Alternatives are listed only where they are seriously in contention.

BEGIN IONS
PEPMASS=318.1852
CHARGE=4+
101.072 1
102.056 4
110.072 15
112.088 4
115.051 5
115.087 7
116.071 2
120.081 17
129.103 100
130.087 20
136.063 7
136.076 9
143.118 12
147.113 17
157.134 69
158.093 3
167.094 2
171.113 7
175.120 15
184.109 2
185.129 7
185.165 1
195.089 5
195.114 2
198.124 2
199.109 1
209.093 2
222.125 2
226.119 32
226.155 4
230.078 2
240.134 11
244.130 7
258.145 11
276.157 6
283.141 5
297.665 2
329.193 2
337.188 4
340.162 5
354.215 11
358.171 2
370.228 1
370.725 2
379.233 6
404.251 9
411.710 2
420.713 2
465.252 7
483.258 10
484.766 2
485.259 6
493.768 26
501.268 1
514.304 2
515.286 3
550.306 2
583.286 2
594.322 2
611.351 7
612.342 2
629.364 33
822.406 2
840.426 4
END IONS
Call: VAIGGDKPQKEK
Confidence in the match: confident
Other candidates: none
Mods: none; Monoisotopic mass: 1268.7089 Da; Precursor mass error: +2.2 ppm; Bond coverage: 8 of 11; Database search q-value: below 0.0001; From protein: threonine--tRNA ligase (NCU02380, V5IKE8); Location: 15-26; Protein's organism: Neurospora crassa; Measured neutral mass: 1268.712 Da
Fragment matches: 147.11 y1; 276.16 y2; 404.25 y3; 629.36 y5; 379.23 y6^2; 465.25 y8^2; 493.77 y9^2; 550.31 y10^2; 171.11 b2; 129.10 y1-H2O; 130.09 y1-NH3; 258.15 y2-H2O; 514.30 y4-H2O; 515.29 y4-NH3; 611.35 y5-H2O; 612.34 y5-NH3; 370.23 y6-H2O^2; 484.77 y9-H2O^2; 485.26 y9-NH3^2; 143.12 a2; 230.08 internal GGD; 354.22 internal KPQ; 358.17 internal GGDK; 483.26 internal PQKE; 101.07 imm. Q; 102.06 imm. E

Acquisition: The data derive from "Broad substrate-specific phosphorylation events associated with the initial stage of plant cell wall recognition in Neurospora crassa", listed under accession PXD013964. Source species: Neurospora crassa. Sample conditions: strain: FGSC 2489; genotype: wild type; medium: Vogel's salts, pre-grown on 2% sucrose; treatment: D-xylose; dose: 2 mM; time: 2 minute. The protein sample was treated with trypsin for digestion. Acquisition was done on Q Exactive.